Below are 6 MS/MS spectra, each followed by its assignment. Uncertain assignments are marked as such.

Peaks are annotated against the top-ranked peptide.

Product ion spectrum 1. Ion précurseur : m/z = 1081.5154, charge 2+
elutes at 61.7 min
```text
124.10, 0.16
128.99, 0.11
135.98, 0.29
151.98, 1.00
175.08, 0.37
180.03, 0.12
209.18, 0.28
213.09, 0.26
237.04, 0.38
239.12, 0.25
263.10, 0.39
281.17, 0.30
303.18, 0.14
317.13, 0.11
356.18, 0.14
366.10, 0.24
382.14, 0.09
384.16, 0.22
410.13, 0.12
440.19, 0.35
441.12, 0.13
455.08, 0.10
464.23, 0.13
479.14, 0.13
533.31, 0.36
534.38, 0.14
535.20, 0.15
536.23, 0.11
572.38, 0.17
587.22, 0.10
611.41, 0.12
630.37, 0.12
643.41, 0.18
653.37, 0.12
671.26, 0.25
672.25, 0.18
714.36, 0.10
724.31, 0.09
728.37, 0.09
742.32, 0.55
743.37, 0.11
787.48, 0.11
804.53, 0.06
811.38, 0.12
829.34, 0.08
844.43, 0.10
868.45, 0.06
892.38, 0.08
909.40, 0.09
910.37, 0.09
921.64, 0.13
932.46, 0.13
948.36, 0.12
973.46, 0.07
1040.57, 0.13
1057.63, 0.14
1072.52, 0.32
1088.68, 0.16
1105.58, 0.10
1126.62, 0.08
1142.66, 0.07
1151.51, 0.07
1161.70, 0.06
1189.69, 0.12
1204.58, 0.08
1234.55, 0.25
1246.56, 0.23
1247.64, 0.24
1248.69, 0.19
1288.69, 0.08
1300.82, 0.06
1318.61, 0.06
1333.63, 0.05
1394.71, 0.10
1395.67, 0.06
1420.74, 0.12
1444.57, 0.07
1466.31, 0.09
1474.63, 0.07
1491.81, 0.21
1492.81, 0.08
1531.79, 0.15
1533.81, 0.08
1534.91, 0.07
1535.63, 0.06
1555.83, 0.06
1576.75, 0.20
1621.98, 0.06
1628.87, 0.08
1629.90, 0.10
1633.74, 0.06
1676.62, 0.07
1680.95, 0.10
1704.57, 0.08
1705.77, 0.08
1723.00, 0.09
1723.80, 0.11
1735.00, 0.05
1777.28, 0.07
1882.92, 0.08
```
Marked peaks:
| m/z | ion |
|---|---|
| 303.18 | y3 +VGK |
| 440.19 | y4 +H |
| 587.22 | y5 +F |
| 787.48 | y7 +EA |
| 844.43 | y8 +G |
| 1105.58 | y11 +SSS |
| 1234.55 | y12 +E |
| 1333.63 | y13 +V |
| 1420.74 | y14 +S |
| 1491.81 | y15 +A |
| 1735.00 | y18 +SGV |
| 180.03 | b1 +[+42.0106]-H |
| 281.17 | b2 +T |
| 572.38 | b5 +FSG |
| 671.26 | b6 +V |
| 742.32 | b7 +A |
| 829.34 | b8 +S |
| 1057.63 | b10 +VE |
| 1318.61 | b13 +SSS |
| 128.99 | y1-H2O |
| 1474.63 | y15-NH3 |
| 263.10 | b2-H2O |
| 410.13 | b3-H2O |
| 653.37 | b6-H2O |
| 724.31 | b7-H2O |
| 811.38 | b8-H2O |
| 1126.62 | b11-H2O |
| 1300.82 | b13-H2O |
| 1704.57 | b17-H2O |
| 151.98 | a1 |
| 643.41 | a6 |
| 714.36 | a7 |
| 1072.52 | p-H2O++ |
| 441.12 | y4 isotope |
| 743.37 | b7 isotope |
| 1492.81 | y15 isotope |
| 1705.77 | b17-H2O isotope |
Plausible peptides:
1. [+42.0106]-HTFSGVASVESSSGEAFHVGK, fairly high
Intensity explained: 44% | Protein's organism: Bos taurus

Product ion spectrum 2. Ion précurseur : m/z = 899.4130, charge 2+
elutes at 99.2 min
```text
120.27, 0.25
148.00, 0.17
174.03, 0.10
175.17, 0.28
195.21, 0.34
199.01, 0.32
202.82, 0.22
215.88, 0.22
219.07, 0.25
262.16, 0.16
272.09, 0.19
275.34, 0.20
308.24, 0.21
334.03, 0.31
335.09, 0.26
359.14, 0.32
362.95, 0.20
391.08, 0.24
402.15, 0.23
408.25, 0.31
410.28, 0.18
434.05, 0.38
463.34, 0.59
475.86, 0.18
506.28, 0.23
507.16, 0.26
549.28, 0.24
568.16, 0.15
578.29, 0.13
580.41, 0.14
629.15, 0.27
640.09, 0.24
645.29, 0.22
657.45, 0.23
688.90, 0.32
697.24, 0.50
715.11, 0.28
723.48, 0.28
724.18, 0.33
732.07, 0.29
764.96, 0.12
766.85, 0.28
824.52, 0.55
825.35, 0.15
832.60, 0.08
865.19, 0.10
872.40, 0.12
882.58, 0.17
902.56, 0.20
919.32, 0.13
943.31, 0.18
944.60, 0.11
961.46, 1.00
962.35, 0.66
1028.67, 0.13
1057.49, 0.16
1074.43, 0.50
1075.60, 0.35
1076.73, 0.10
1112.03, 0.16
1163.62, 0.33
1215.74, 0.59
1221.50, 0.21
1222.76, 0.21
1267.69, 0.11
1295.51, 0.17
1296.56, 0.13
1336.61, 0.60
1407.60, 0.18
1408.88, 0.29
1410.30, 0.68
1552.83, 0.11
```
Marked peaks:
| m/z | ion |
|---|---|
| 175.17 | y1 +R |
| 723.48 | y6 |
| 824.52 | y7 +T |
| 961.46 | y8 +H |
| 1074.43 | y9 +I |
| 1221.50 | y10 +F |
| 1336.61 | y11 +D |
| 724.18 | b7 |
| 1222.76 | b11 |
| 549.28 | a6 |
| 391.08 | y3 or b4 |
| 1057.49 | b10-H2O or y9-NH3 |
| 1407.60 | y12 or b13 |
| 120.27 | imm F |
| 825.35 | y7 isotope |
| 962.35 | y8 isotope |
Plausible peptides:
1. N[+0.9840]GAFADFIHTFANSER, fairly high
Intensity explained: 31% | Protein's organism: Danio rerio

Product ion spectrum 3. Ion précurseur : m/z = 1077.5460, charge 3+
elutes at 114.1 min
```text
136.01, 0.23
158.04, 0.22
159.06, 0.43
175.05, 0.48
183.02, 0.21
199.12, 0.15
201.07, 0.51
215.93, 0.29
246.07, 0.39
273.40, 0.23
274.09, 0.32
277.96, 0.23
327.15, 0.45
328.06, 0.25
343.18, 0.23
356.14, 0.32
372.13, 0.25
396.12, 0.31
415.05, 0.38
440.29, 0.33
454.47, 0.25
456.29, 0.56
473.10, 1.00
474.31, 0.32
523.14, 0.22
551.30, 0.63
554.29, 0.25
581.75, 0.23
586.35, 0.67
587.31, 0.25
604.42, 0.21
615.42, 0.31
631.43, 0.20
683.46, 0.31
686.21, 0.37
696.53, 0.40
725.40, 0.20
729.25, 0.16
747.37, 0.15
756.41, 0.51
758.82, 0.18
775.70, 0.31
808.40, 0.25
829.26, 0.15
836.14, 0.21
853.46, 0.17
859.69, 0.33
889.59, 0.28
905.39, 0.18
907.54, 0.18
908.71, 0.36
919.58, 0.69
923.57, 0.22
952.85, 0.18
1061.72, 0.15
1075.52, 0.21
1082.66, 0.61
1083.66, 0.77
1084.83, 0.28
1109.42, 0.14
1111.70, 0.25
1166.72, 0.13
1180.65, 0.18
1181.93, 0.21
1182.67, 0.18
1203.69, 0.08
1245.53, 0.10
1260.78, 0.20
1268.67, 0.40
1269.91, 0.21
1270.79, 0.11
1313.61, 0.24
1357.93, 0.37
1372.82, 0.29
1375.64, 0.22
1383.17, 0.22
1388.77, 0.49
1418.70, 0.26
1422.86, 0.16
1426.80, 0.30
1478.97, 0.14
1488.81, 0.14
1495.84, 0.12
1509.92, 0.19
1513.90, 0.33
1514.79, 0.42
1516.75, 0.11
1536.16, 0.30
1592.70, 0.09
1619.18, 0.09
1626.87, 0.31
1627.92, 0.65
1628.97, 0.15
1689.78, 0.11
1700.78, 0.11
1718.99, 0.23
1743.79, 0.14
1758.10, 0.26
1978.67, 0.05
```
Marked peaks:
| m/z | ion |
|---|---|
| 175.05 | y1 +R |
| 473.10 | y4 +GLQ |
| 586.35 | y5 +L |
| 756.41 | y7 +GI |
| 919.58 | y8 +Y |
| 1082.66 | y9 +Y |
| 1268.67 | y11 +SV |
| 1426.80 | y13 +AS |
| 1513.90 | y14 +S |
| 1626.87 | y15 +I |
| 1478.97 | y29++ |
| 274.09 | b2 +C[+57.0215]I |
| 1075.52 | b11 |
| 1388.77 | b14 +IAE |
| 158.04 | y1-NH3 |
| 1495.84 | y14-H2O |
| 343.18 | b3-H2O |
| 246.07 | a2 |
| 747.37 | a7 |
| 456.29 | b4-H2O or y4-NH3 |
| 136.01 | imm Y |
Plausible peptides:
1. C[+57.0215]ISLLGMEGGGIAESQISASSVYYGILGLQR with an M+1 precursor, high
Intensity explained: 30% | Protein's organism: Danio rerio

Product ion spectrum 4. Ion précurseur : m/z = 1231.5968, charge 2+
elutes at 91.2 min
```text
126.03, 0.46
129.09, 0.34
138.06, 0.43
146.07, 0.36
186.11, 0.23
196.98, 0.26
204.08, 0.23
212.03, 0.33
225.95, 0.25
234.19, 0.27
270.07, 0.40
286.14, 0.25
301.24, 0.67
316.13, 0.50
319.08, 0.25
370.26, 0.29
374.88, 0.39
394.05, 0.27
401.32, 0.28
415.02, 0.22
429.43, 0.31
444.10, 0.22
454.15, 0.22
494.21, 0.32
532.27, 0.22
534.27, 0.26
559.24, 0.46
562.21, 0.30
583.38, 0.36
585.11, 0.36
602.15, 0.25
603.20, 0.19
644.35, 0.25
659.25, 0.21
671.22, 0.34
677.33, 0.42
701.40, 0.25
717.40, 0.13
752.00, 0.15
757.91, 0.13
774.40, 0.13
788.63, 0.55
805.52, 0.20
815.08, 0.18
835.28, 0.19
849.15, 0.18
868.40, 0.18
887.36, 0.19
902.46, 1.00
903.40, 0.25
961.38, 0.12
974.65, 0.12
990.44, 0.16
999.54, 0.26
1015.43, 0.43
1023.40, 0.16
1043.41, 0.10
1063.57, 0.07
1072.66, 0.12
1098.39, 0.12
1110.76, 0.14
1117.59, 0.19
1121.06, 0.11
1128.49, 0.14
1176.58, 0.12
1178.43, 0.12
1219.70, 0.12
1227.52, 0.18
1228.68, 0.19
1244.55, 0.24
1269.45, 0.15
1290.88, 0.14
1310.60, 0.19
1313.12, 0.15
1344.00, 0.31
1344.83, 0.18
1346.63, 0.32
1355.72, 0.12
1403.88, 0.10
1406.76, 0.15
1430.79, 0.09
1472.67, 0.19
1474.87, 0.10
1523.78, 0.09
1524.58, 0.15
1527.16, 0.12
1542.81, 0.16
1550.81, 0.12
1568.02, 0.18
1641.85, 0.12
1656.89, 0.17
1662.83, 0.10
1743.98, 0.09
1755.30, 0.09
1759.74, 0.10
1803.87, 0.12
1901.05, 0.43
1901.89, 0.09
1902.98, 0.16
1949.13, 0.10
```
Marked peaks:
| m/z | ion |
|---|---|
| 301.24 | y3 +GPK |
| 677.33 | y6 +TC[+57.0215]D |
| 805.52 | y7 +Q |
| 902.46 | y8 +P |
| 1015.43 | y9 +L |
| 1244.55 | y11 +QT |
| 1344.00 | y12 +V |
| 1472.67 | y13 +E |
| 1656.89 | y15 +AL |
| 1803.87 | y16 +F |
| 1901.05 | y17 +P |
| 286.14 | b2 +K[+42.0106]D |
| 415.02 | b3 +E |
| 562.21 | b4 +F |
| 659.25 | b5 +P |
| 990.44 | b8 +FAL |
| 1346.63 | b11 +EVQ |
| 129.09 | y1-H2O |
| 1227.52 | y11-NH3 |
| 1430.79 | b12-NH3 |
| 1542.81 | b13-H2O |
| 534.27 | a4 |
| 559.24 | y10++ or y5-NH3 |
| 903.40 | y8 isotope |
| 1344.83 | y12 isotope |
| 1901.89 | y17 isotope |
Plausible peptides:
1. K[+42.0106]DEFPFALEVQTLPQTC[+57.0215]DGPK, medium
2. [+42.0106]-KDEFPFALEVQTLPQTC[+57.0215]DGPK, very low
The fragments leave the site open.
Protein's organism: Bos taurus

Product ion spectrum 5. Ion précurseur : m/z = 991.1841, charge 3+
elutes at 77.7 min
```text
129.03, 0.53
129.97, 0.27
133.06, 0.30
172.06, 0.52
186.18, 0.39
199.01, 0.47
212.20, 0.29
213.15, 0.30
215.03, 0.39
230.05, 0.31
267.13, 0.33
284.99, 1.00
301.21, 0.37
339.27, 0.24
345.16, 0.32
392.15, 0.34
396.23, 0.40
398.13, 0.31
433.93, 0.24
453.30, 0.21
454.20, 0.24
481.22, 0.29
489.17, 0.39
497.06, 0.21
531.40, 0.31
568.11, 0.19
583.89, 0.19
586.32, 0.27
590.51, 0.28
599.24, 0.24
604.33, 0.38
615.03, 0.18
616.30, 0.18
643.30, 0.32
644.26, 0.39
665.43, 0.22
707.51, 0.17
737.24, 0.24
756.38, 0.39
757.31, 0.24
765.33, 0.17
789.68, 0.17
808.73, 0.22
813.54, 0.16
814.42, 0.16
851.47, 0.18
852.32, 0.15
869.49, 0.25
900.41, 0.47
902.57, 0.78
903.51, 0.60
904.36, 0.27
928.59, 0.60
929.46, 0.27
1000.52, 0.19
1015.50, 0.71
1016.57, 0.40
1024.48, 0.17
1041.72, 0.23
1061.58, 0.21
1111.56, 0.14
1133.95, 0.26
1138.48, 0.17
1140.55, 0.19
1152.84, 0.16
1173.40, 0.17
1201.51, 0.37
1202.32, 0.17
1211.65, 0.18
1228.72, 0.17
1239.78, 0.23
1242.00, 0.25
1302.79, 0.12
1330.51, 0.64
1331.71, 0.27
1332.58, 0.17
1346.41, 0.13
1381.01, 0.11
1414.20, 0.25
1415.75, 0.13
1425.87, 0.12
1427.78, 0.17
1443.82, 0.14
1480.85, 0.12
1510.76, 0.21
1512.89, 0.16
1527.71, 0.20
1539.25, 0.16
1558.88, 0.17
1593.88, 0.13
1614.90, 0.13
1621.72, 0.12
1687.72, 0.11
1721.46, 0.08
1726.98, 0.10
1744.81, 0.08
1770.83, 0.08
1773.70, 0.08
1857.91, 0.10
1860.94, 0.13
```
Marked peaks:
| m/z | ion |
|---|---|
| 489.17 | y4 |
| 604.33 | y5 +D |
| 902.57 | y8 +GLK |
| 1015.50 | y9 +I |
| 1228.72 | y11 +NV |
| 615.03 | y11++ |
| 707.51 | y13++ +GQ |
| 1527.71 | y14 +N |
| 644.26 | y17+++ +C[+57.0215]EI |
| 172.06 | b2 +NG |
| 284.99 | b3 +L |
| 398.13 | b4 +L |
| 765.33 | b7 +TEH |
| 1201.51 | b10 +YIC[+57.0215] |
| 1330.51 | b11 +E |
| 1443.82 | b12 +I |
| 1614.90 | b14 +NG |
| 1242.00 | b22++ |
| 129.03 | y1-H2O |
| 586.32 | y5-H2O |
| 1211.65 | y11-NH3 |
| 267.13 | b3-H2O |
| 481.22 | b5-H2O |
| 1024.48 | b9-NH3 |
| 928.59 | b8 or b16++ |
| 1016.57 | y9 isotope |
| 1202.32 | b10 isotope |
Plausible peptides:
1. NGLLTEHYIC[+57.0215]EINGQNVIGLKDTQIK with an M+1 precursor, fairly high
Intensity explained: 38% | Protein's organism: Danio rerio

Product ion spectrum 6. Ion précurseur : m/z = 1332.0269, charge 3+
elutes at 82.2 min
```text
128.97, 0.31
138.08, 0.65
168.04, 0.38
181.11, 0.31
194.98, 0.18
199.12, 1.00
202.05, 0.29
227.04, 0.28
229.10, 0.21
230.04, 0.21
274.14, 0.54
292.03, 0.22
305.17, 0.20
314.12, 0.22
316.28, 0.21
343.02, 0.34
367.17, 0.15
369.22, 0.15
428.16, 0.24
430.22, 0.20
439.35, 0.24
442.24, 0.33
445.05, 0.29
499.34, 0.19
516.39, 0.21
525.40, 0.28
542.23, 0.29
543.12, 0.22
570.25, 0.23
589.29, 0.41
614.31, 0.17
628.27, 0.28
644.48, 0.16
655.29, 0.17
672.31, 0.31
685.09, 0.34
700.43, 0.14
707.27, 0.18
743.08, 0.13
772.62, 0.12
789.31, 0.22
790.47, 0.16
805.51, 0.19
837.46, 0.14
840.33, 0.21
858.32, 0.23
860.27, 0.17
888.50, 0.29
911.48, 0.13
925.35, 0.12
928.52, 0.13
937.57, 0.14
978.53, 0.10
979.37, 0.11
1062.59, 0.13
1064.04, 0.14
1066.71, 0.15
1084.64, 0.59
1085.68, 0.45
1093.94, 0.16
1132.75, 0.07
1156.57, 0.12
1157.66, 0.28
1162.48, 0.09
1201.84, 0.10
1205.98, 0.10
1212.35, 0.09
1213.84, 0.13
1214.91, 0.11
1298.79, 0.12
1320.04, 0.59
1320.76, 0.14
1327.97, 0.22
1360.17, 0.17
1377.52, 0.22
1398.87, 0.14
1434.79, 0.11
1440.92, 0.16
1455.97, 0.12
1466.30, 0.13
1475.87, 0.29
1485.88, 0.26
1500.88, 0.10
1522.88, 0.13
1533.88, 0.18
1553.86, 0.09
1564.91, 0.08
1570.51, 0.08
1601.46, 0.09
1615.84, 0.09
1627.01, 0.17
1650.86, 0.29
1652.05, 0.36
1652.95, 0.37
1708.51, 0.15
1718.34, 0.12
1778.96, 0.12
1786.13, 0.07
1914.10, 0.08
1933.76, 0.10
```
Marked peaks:
| m/z | ion |
|---|---|
| 305.17 | y3 +GTK |
| 442.24 | y4 +H |
| 589.29 | y5 +F |
| 789.31 | y7 +AE |
| 888.50 | y8 +V |
| 1084.64 | y10 +PV |
| 1553.86 | y14 |
| 1650.86 | y15 +P |
| 1778.96 | y16 +K |
| 1156.57 | y21++ |
| 1320.04 | y25++ |
| 1377.52 | y26++ +D |
| 1533.88 | y29++ +VTL |
| 1627.01 | y31++ +DA |
| 227.04 | b2 +[+42.0106]-AI |
| 314.12 | b3 +S |
| 428.16 | b4 +N |
| 542.23 | b5 +N |
| 928.52 | b9 |
| 1455.97 | b28++ |
| 840.33 | b8-NH3 |
| 199.12 | a2 |
| 1085.68 | y10 isotope |
| 1652.05 | y15 isotope |
Plausible peptides:
1. [+42.0106]-AISNNEADAVTLDGGLVYEAGLKPNNLKPVVAEFHGTK, fairly high
Intensity explained: 33% | Protein's organism: Bos taurus

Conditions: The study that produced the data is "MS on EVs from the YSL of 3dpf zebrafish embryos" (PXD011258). Origin (species): Danio rerio. Embryos dissociated with collagenase I; exosomes isolated from supernatant by ultracentrifugation; GFP-trap enrichment; nanoLC C18 100 min gradient on Orbitrap Fusion, HCD with ion trap MS2. Digestion enzyme: trypsin. Fragment spectra were generated by HCD and measured on LTQ Orbitrap. Fragment m/z values are accurate only to about 0.5.